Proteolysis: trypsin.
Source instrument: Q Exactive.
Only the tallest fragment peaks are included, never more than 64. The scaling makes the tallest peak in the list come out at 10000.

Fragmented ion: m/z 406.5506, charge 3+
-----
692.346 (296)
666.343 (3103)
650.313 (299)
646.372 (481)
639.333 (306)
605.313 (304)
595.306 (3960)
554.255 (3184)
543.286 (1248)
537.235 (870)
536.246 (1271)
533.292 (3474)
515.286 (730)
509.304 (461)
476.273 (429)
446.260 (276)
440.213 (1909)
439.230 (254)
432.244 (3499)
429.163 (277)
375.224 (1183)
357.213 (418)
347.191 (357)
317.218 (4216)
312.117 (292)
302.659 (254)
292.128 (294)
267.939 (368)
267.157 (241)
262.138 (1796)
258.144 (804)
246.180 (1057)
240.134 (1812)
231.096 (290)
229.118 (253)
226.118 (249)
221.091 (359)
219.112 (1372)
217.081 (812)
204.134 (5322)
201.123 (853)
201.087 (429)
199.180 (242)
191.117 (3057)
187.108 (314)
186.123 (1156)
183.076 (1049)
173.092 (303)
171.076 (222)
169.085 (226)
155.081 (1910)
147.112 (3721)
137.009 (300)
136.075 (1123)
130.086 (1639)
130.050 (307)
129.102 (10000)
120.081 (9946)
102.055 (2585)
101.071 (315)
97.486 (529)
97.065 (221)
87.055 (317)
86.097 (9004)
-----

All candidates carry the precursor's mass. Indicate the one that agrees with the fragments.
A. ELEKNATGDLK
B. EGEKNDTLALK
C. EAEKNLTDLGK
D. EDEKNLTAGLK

Candidate C, EAEKNLTDLGK. Number of matched b and y ions: 4 for A, 1 for B, 7 for C and 2 for D.

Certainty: 0.99
Annotated peaks:
* 86.10 = imm. L/I
* 87.06 = imm. N
* 102.06 = a1
* 129.10 = y1-H2O
* 130.09 = y1-NH3
* 147.11 = y1
* 173.09 = a2
* 183.08 = b2-H2O
* 186.12 = y2-H2O
* 187.11 = y2-NH3
* 201.09 = b2
* 201.12 = internal DL-CO
* 204.13 = y2
* 217.08 = internal TD
* 229.12 = internal DL
* 258.14 = y5-H2O(2+)
* 312.12 = b3-H2O
* 317.22 = y3
* 432.24 = y4
* 440.21 = b4-H2O
* 515.29 = y5-H2O
* 533.29 = y5
* 554.26 = b5-H2O
* 646.37 = y6